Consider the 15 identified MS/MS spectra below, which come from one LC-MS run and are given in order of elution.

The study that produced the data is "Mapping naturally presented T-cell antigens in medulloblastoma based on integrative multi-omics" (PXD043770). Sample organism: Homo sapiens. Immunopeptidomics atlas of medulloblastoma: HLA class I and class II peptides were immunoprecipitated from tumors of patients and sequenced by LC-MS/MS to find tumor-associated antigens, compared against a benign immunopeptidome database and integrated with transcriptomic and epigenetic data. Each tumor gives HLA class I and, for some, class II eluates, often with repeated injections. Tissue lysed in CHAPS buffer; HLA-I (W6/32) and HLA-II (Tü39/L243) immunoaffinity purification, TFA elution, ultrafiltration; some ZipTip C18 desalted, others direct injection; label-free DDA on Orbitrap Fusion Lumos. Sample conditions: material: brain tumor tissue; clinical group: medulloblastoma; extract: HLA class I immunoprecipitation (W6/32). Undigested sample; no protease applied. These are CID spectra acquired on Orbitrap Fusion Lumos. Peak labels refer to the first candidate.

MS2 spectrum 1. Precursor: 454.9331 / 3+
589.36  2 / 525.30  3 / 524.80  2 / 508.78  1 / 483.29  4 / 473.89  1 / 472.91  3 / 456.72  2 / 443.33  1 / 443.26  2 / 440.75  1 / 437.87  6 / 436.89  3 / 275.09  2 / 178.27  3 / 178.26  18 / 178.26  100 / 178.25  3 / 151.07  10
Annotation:
m/z 483.29: y5
m/z 525.30: y11^2+
m/z 589.36: y12^2+ +K
m/z 440.75: b9^2+
m/z 524.80: b11^2+ +PA
ID: GQKAPAQKAPAPKA
How sure: fairly high, 90%
Mods: none; Formula: C60H103N19O17; Backbone bonds with an ion: 4 of 13; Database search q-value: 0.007

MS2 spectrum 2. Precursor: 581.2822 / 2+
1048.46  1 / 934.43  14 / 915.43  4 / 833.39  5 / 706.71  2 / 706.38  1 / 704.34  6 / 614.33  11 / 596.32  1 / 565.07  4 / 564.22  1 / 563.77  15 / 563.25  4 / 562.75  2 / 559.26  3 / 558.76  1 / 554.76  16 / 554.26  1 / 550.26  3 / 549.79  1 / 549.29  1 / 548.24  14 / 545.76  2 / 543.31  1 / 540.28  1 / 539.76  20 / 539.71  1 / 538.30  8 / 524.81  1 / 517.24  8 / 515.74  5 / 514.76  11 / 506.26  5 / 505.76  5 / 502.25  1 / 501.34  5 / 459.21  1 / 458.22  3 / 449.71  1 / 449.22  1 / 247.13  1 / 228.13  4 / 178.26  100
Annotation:
m/z 247.13: y2 +LD
m/z 548.24: y5 +PGM(ox)
m/z 704.34: y6 +R
m/z 833.39: y7 +E
m/z 934.43: y8 +T
m/z 1048.46: y9 +N
m/z 228.13: b2 +IN
m/z 458.22: b4 +TE
m/z 614.33: b5 +R
m/z 915.43: b8 +PGM(ox)
m/z 514.76: b9^2+ +L
m/z 515.74: y9-18^2+
m/z 596.32: b5-18
m/z 449.22: b8-18^2+
m/z 449.71: b8-17^2+
m/z 505.76: b9-18^2+
m/z 506.26: b9-17^2+
ID: INTERPGM(ox)LD
How sure: high, 98%
Mods: oxidation on M8; Formula: C47H80N14O18S; Backbone bonds with an ion: 7 of 9; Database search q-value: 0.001

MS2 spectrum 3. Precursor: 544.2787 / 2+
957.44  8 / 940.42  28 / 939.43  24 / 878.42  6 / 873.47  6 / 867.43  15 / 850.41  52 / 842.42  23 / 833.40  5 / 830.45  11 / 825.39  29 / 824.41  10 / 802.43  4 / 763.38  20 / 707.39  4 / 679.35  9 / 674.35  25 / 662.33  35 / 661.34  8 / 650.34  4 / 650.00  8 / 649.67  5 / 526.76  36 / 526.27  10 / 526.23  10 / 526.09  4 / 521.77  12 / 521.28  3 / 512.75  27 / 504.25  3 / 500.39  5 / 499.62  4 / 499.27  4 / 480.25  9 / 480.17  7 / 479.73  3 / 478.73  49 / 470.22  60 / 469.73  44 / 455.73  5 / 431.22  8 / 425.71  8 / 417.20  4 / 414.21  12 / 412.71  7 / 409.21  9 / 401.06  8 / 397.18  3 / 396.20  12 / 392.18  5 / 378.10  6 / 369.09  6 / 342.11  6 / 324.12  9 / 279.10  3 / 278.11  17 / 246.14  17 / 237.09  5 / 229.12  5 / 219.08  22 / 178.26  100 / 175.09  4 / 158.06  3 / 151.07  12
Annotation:
m/z 246.14: y2 +NL
m/z 409.21: y3 +Y
m/z 480.25: y4 +A
m/z 674.35: y6 +PP
m/z 830.45: y7 +R
m/z 414.21: b3 +QER
m/z 679.35: b6 +PPA
m/z 842.42: b7 +Y
m/z 478.73: b8^2+ +N
m/z 229.12: y2-17
m/z 392.18: y3-17
m/z 396.20: b3-18
m/z 397.18: b3-17
m/z 661.34: b6-18
m/z 662.33: b6-17
m/z 824.41: b7-18
m/z 825.39: b7-17
m/z 412.71: b7-18^2+
m/z 939.43: b8-17
m/z 469.73: b8-18^2+
m/z 470.22: b8-17^2+
m/z 278.11: internal-YN
ID: QERPPAYNL
How sure: high, 99%
Mods: none; Formula: C48H74N14O15; Backbone bonds with an ion: 6 of 8; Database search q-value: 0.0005

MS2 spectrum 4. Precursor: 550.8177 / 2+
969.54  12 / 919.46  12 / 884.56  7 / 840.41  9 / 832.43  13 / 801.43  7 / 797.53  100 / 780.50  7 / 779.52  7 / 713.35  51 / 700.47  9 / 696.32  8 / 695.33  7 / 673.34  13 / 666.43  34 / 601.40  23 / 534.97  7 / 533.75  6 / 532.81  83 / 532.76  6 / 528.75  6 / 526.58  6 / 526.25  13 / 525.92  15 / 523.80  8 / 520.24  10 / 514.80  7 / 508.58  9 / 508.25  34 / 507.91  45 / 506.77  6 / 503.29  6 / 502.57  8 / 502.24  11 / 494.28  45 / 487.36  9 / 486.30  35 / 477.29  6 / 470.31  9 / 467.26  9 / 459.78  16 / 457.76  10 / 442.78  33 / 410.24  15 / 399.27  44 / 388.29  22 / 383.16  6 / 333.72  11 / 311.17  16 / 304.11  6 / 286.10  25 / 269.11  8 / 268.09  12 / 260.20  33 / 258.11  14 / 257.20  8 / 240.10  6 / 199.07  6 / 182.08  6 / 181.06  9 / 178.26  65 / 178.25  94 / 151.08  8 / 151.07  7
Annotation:
m/z 260.20: y2 +KL
m/z 388.29: y3 +K
m/z 487.36: y4 +V
m/z 601.40: y5 +N
m/z 700.47: y6 +V
m/z 797.53: y7 +P
m/z 399.27: y7^2+
m/z 884.56: y8 +S
m/z 442.78: y8^2+
m/z 486.30: y9^2+ +S
m/z 304.11: b3 +(ac)-SSS
m/z 713.35: b7
m/z 969.54: b9 +KK
m/z 780.50: y7-17
m/z 477.29: y9-18^2+
m/z 199.07: b2-18
m/z 286.10: b3-18
m/z 383.16: b4-18
m/z 695.33: b7-18
m/z 696.32: b7-17
m/z 311.17: internal-PVN
m/z 410.24: internal-PVNV
m/z 470.31: internal-NVKK
m/z 666.43: internal-PVNVKK
ID: (ac)-SSSPVNVKKL
How sure: high, 99%
Mods: acetylation on the N-terminus; Formula: C48H85N13O16; Backbone bonds with an ion: 9 of 9; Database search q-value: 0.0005

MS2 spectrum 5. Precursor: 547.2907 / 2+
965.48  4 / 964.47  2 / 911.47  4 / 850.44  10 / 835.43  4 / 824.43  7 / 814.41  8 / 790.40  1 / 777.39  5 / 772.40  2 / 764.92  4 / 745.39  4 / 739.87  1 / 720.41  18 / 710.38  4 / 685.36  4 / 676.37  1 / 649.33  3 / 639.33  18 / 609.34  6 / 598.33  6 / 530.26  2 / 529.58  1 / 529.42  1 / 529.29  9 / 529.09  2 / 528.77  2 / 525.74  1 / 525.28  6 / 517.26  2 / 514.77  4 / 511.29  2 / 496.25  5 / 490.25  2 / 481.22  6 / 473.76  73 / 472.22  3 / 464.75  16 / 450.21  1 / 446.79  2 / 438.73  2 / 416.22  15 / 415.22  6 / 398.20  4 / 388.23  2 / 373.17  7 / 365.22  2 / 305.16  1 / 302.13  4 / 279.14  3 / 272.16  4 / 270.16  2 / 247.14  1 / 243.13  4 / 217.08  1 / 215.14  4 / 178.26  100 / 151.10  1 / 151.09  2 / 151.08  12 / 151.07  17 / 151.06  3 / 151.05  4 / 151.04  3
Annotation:
m/z 496.25: y4
m/z 609.34: y5 +L
m/z 710.38: y6 +T
m/z 824.43: y7 +N
m/z 270.16: b2 +(ac)-AR
m/z 598.33: b5 +NTL
m/z 685.36: b6 +S
m/z 772.40: b7 +S
m/z 464.75: b8^2+ +R
m/z 305.16: y2-17
m/z 911.47: b8-17
ID: (ac)-ARNTLSSRF
How sure: fairly high, 90%
Mods: acetylation on the N-terminus; Formula: C46H76N16O15; Backbone bonds with an ion: 7 of 8; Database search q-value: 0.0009

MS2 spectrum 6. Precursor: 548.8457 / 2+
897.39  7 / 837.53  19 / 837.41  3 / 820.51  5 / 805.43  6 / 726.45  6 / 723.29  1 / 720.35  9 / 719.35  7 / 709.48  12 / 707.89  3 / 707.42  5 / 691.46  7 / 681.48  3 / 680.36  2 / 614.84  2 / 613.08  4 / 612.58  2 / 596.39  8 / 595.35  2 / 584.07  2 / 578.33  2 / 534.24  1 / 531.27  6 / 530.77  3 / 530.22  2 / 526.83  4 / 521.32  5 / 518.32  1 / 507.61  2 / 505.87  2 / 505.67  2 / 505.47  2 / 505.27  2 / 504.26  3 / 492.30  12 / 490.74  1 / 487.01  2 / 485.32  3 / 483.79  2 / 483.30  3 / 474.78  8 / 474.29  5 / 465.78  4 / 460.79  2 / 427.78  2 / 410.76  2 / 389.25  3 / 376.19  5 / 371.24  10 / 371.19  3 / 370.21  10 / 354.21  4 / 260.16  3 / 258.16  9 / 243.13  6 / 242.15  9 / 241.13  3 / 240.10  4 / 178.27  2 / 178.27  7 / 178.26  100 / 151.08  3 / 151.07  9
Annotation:
m/z 260.16: y2 +QL
m/z 726.45: y6
m/z 258.16: b2 +TR
m/z 371.24: b3 +I
m/z 596.39: b5 +PK
m/z 709.48: b6 +I
m/z 837.53: b7 +Q
m/z 483.30: b8^2+ +Q
m/z 242.15: y2-18
m/z 243.13: y2-17
m/z 370.21: y3-18
m/z 371.19: y3-17
m/z 241.13: b2-17
m/z 354.21: b3-17
m/z 691.46: b6-18
m/z 820.51: b7-17
m/z 410.76: b7-17^2+
m/z 474.29: b8-18^2+
m/z 474.78: b8-17^2+
m/z 681.48: a6
m/z 595.35: internal-PKIQQ
ID: TRIPKIQQL
How sure: high, 99%
Mods: none; Formula: C49H89N15O13; Backbone bonds with an ion: 6 of 8; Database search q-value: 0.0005

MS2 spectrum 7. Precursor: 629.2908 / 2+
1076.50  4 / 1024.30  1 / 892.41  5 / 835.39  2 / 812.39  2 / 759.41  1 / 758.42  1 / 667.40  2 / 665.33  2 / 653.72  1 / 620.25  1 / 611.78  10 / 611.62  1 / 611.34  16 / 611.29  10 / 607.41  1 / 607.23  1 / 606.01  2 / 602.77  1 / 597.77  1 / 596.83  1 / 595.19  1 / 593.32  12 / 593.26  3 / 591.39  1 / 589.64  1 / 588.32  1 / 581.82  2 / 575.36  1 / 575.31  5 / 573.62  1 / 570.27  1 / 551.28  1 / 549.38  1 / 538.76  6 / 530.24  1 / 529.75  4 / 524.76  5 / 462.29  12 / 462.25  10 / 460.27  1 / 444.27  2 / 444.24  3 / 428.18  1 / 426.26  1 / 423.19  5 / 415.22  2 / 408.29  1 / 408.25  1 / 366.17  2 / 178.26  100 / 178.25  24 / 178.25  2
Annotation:
m/z 366.17: y3 +PSY
m/z 423.19: y4 +G
m/z 551.28: y5 +K
m/z 665.33: y6 +N
m/z 812.39: y7 +F
m/z 593.26: b5
m/z 835.39: b7 +NK
m/z 892.41: b8 +G
m/z 1076.50: b10 +PS
m/z 538.76: b10^2+
m/z 428.18: b4-18
m/z 529.75: b10-18^2+
m/z 530.24: b10-17^2+
ID: (ac)-SSTQFNKGPSY
How sure: fairly high, 90%
Mods: acetylation on the N-terminus; Formula: C55H80N14O20; Backbone bonds with an ion: 6 of 10; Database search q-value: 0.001

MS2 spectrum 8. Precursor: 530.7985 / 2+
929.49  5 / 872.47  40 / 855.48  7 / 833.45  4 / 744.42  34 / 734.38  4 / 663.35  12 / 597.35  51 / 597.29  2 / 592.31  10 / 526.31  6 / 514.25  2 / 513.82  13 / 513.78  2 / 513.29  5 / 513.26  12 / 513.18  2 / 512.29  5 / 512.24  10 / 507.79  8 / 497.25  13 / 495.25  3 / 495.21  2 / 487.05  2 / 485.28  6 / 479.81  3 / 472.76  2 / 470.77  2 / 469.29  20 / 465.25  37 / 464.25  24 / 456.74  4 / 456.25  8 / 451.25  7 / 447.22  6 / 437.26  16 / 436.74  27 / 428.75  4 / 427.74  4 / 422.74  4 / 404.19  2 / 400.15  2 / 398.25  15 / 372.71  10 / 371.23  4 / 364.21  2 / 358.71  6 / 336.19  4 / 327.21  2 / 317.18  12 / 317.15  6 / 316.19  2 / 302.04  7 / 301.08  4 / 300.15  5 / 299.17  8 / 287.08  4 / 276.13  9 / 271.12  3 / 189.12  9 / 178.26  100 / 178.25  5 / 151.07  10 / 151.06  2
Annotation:
m/z 189.12: y2 +GL
m/z 317.18: y3 +Q
m/z 464.25: y4 +F
m/z 592.31: y6 +GA
m/z 663.35: y7 +A
m/z 734.38: y8 +A
m/z 833.45: y9 +V
m/z 327.21: b3 +ARV
m/z 398.25: b4 +A
m/z 469.29: b5 +A
m/z 526.31: b6 +G
m/z 597.35: b7 +A
m/z 744.42: b8 +F
m/z 372.71: b8^2+
m/z 872.47: b9 +Q
m/z 436.74: b9^2+
m/z 929.49: b10 +G
m/z 465.25: b10^2+
m/z 299.17: y3-18
m/z 300.15: y3-17
m/z 447.22: y4-17
m/z 427.74: b9-18^2+
m/z 456.25: b10-18^2+
m/z 456.74: b10-17^2+
m/z 276.13: internal-FQ
m/z 404.19: internal-GAFQ
ID: ARVAAGAFQGL
How sure: high, 99%
Mods: none; Formula: C47H77N15O13; Backbone bonds with an ion: 9 of 10; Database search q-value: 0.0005

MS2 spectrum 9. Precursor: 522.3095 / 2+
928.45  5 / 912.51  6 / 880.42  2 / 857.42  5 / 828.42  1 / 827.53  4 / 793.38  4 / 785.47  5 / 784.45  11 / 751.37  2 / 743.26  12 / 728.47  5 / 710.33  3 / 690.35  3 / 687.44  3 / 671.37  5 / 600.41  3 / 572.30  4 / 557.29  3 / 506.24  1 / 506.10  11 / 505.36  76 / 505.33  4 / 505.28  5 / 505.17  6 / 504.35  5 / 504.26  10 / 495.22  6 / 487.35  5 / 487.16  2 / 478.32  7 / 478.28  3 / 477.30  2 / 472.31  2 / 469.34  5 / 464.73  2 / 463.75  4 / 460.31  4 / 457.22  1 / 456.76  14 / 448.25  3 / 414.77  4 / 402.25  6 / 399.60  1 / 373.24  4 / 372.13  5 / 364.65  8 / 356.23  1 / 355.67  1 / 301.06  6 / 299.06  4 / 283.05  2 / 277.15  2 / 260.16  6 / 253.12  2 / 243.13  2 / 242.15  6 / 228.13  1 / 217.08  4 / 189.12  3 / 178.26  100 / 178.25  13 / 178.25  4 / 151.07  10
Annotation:
m/z 260.16: y2 +QI
m/z 373.24: y3 +L
m/z 472.31: y4 +V
m/z 600.41: y5 +K
m/z 728.47: y6 +Q
m/z 827.53: y7 +V
m/z 217.08: b2 +SE
m/z 572.30: b5 +VQK
m/z 671.37: b6 +V
m/z 784.45: b7 +L
m/z 912.51: b8 +Q
m/z 456.76: b8^2+
m/z 242.15: y2-18
m/z 243.13: y2-17
m/z 448.25: b8-17^2+
ID: SEVQKVLQI
How sure: high, 99%
Mods: none; Formula: C46H82N12O15; Backbone bonds with an ion: 7 of 8; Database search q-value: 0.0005

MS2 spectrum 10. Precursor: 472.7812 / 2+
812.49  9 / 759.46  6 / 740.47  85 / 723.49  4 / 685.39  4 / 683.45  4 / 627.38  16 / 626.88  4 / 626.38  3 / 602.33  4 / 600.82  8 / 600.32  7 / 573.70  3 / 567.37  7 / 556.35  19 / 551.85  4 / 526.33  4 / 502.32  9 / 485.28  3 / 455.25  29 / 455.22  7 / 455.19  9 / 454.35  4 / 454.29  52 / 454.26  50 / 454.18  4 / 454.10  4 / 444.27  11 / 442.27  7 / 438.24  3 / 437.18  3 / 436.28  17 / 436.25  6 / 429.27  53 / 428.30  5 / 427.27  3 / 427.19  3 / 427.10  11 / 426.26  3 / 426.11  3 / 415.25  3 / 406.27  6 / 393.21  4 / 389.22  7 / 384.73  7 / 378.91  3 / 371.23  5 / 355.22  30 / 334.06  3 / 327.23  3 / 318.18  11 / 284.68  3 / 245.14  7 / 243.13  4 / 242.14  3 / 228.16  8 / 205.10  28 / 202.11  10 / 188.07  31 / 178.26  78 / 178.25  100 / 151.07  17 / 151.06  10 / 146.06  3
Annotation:
m/z 205.10: y1 +W
m/z 318.18: y2 +L
m/z 389.22: y3 +A
m/z 602.33: y6 +GGV
m/z 556.35: b6
m/z 627.38: b7 +A
m/z 740.47: b8 +L
ID: KTIGGVALW
How sure: high, 98%
Mods: none; Formula: C45H73N11O11; Backbone bonds with an ion: 4 of 8; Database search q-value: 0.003

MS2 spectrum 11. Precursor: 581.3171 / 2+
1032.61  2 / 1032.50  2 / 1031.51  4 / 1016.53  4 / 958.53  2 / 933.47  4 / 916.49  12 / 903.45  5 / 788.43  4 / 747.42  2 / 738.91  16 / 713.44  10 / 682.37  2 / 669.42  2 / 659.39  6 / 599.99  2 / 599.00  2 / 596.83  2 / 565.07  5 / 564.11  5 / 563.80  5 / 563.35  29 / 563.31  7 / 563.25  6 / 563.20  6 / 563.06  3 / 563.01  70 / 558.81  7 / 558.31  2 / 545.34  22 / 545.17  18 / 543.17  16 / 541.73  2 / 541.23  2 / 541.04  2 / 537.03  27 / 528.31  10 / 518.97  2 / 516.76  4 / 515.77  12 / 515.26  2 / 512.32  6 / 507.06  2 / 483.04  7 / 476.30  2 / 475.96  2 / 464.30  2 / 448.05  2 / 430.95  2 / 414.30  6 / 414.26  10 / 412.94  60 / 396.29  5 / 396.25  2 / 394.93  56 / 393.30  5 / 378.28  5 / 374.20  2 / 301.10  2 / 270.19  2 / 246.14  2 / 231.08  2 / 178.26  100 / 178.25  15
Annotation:
m/z 246.14: y2 +NL
m/z 374.20: y3 +Q
m/z 270.19: b2 +LR
m/z 512.32: b4 +IE
m/z 659.39: b5 +F
m/z 788.43: b6 +E
m/z 916.49: b7 +Q
m/z 515.77: b8^2+ +N
m/z 1031.51: y8-17
ID: LRIEFEQNL
How sure: fairly high, 90%
Mods: none; Formula: C52H84N14O16; Backbone bonds with an ion: 6 of 8; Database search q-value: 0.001

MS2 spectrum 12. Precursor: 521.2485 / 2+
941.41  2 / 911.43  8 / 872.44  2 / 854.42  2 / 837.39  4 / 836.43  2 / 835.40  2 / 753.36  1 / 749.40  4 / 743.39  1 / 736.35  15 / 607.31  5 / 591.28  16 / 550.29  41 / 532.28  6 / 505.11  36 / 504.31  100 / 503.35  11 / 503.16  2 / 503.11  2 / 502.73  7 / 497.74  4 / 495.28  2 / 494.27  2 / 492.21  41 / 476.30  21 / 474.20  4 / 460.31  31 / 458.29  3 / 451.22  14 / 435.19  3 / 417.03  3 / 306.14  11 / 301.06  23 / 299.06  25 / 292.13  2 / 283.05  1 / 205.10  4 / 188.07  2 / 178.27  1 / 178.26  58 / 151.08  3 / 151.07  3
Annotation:
m/z 205.10: y1 +W
m/z 306.14: y2 +T
m/z 435.19: y3 +E
m/z 492.21: y4 +G
m/z 591.28: y5 +V
m/z 451.22: b4
m/z 550.29: b5 +V
m/z 607.31: b6 +G
m/z 736.35: b7 +E
m/z 837.39: b8 +T
m/z 474.20: y4-18
m/z 835.40: y7-18
m/z 532.28: b5-18
ID: TSYVVGETW
How sure: high, 99%
Mods: none; Formula: C48H68N10O16; Backbone bonds with an ion: 5 of 8; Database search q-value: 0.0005

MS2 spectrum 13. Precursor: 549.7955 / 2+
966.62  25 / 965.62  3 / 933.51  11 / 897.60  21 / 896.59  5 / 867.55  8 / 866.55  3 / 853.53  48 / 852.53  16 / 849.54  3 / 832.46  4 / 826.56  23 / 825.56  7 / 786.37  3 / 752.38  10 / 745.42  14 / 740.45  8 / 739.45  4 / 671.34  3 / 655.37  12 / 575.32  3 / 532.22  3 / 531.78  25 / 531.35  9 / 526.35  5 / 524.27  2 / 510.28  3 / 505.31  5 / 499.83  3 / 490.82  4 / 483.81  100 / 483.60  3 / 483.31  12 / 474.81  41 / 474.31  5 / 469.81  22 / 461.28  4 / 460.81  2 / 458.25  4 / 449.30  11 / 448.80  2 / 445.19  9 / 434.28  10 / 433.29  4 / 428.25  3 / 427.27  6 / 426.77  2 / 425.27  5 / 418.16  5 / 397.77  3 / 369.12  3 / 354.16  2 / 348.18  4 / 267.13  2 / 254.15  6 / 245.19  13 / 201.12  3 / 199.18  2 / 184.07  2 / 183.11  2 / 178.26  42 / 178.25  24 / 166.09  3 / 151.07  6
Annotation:
m/z 166.09: y1 +F
m/z 267.13: y2 +T
m/z 354.16: y3 +S
m/z 524.27: y5 +GL
m/z 671.34: y6 +F
m/z 786.37: y7 +D
m/z 428.25: b4
m/z 575.32: b5 +F
m/z 745.42: b7 +GL
m/z 832.46: b8 +S
m/z 933.51: b9 +T
m/z 458.25: b9-18^2+
ID: KLADFGLSTF
How sure: fairly high, 90%
Mods: none; Formula: C52H79N11O15; Backbone bonds with an ion: 6 of 9; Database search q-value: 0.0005

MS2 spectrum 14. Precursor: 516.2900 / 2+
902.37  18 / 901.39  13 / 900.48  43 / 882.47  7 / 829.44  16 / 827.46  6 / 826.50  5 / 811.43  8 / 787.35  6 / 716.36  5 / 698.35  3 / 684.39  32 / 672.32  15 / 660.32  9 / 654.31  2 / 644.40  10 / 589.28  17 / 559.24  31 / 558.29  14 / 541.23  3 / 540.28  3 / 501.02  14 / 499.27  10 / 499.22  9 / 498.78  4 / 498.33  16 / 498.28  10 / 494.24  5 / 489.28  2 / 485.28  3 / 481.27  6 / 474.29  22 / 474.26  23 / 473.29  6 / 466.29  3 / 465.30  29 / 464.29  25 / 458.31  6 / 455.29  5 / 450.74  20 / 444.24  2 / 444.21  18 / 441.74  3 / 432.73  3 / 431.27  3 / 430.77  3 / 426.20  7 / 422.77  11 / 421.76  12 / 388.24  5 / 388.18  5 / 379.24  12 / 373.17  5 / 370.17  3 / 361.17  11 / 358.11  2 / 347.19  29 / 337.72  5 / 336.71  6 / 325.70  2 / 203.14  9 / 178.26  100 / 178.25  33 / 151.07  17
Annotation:
m/z 203.14: y2 +AL
m/z 474.29: y5 +GTL
m/z 644.40: y7 +GL
m/z 388.18: b5
m/z 558.29: b7 +GL
m/z 716.36: b9 +GT
m/z 829.44: b10 +L
m/z 900.48: b11 +A
m/z 827.46: y10-18
m/z 370.17: b5-18
m/z 540.28: b7-18
m/z 698.35: b9-18
m/z 811.43: b10-18
m/z 882.47: b11-18
ID: SVGGSGLGTLAL
How sure: fairly high, 90%
Mods: none; Formula: C44H78N12O16; Backbone bonds with an ion: 5 of 11; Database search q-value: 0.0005

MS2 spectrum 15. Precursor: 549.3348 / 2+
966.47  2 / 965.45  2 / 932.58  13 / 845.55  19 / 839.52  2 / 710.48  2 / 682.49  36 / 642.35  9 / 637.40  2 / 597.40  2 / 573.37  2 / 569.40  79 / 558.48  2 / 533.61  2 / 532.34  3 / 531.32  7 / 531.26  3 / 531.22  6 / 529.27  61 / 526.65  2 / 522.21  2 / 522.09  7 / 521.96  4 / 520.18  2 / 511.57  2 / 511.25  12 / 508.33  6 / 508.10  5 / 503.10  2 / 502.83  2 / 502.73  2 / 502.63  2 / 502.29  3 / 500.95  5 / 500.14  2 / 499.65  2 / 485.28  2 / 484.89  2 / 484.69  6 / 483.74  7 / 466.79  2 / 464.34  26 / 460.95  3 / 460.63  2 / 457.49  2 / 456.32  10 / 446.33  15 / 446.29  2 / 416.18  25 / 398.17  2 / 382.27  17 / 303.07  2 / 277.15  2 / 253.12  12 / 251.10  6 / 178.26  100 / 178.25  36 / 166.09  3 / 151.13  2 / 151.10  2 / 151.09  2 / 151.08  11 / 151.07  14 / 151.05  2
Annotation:
m/z 166.09: y1 +F
m/z 253.12: y2 +S
m/z 416.18: y3 +Y
m/z 529.27: y4 +I
m/z 642.35: y5 +I
m/z 456.32: b4
m/z 569.40: b5 +I
m/z 682.49: b6 +I
m/z 845.55: b7 +Y
m/z 932.58: b8 +S
m/z 466.79: b8^2+
m/z 398.17: y3-18
m/z 511.25: y4-18
m/z 251.10: internal-YS
m/z 277.15: internal-IY
ID: KTLLIIYSF
How sure: high, 99%
Mods: none; Formula: C55H88N10O13; Backbone bonds with an ion: 5 of 8; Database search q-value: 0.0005